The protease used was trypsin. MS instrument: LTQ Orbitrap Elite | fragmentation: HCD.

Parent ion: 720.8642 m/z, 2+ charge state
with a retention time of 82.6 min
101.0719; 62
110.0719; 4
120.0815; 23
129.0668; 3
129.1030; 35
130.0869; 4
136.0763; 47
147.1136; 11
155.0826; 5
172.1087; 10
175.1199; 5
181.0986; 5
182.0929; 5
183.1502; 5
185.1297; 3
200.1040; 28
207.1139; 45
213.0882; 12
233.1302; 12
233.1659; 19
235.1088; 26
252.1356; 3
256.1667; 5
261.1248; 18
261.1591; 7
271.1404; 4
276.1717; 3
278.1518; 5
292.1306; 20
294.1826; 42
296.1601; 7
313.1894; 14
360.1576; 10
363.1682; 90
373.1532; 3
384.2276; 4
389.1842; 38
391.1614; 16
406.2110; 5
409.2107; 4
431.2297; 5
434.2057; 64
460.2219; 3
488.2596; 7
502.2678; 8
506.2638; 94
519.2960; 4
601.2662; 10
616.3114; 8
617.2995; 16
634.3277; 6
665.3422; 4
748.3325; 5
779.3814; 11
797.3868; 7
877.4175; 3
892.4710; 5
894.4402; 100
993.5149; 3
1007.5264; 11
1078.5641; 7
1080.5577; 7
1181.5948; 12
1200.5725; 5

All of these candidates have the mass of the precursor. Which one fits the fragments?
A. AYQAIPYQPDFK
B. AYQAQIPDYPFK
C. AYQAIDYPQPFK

A: AYQAIPYQPDFK. Totals of matched b and y ions: 12 for A, 7 for B and 9 for C.

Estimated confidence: very high
Ions assigned:
ion	m/z
y7	894.4402
y4	506.2638
b3	363.1682
b4	434.2057
immonium Q	101.0719
immonium Y	136.0763
a2	207.1139
y2	294.1826
int(PYQ)	389.1842
y1-H2O	129.1030
int(QA)	200.1040
b2	235.1088
immonium F	120.0815
int(YQ)	292.1306
int(PY)	261.1248
y5-NH3	617.2995
int(QAI)	313.1894
int(PD)	213.0882
int(PY-CO)	233.1302
y1	147.1136
y6-H2O	779.3814
y8	1007.5264
int(PYQPD)	601.2662
int(PDF)	360.1576
int(QA-CO)	172.1087
y5-H2O	616.3114
int(IPYQ)	502.2678
y9	1078.5641
y6	797.3868
y5	634.3277
a4	406.2110
int(PYQPDF)	748.3325
y3	409.2107
y1-NH3	130.0869
int(AI)	185.1297
y2-H2O	276.1717
y7-NH3	877.4175